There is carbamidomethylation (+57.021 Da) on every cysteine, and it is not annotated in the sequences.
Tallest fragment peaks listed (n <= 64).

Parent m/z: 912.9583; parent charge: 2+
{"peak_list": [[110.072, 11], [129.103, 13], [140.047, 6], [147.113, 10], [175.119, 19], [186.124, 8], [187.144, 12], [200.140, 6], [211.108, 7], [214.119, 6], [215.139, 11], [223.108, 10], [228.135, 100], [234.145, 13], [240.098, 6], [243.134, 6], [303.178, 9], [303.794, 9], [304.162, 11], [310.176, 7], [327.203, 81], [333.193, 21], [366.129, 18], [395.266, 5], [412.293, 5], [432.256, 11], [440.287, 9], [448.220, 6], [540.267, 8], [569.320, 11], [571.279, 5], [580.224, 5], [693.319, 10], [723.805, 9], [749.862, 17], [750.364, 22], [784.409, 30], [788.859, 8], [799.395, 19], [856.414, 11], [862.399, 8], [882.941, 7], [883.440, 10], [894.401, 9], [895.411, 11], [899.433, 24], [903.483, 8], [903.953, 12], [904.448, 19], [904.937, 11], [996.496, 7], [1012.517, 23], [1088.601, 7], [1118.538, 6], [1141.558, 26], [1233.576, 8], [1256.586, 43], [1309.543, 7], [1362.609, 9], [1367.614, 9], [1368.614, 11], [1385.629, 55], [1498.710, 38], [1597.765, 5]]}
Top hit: LNVLEDELDNTHKER (confidence 0.99)
Bonds covered: 12 of 14; Precursor neutral mass: 1823.902 Da; Order not fixed by the main ion series: E5-D6, N10-T11
Assignments: y1 at 175.119, y2 at 304.162, y3 at 432.256, y6 at 784.409, y7 at 899.433, y8 at 1012.517, y9 at 1141.558, y9^2 at 571.279, y11 at 1385.629, y11^2 at 693.319, y12 at 1498.710, y12^2 at 749.862, y13 at 1597.765, y13^2 at 799.395, y14^2 at 856.414, b2 at 228.135, b3 at 327.203, b4 at 440.287, b11 at 1256.586, y11-18 at 1367.614, y11-17 at 1368.614, b2-17 at 211.108, b3-17 at 310.176, a2 at 200.140, a4 at 412.293, prec-18^2 at 903.953, prec-17^2 at 904.448, internal NV-28 at 186.124, internal NV at 214.119, internal LE-28 at 215.139, internal LE at 243.134, H immonium at 110.072, y12^2+i at 750.364

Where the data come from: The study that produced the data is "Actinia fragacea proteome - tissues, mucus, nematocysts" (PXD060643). Sample species: Actinia fragacea. Sample details: extract: SDT buffer protein extract, trypsin digest. Enzymatic digestion was performed using trypsin. For these measurements the instrument was Q Exactive HF and fragmentation was done by HCD.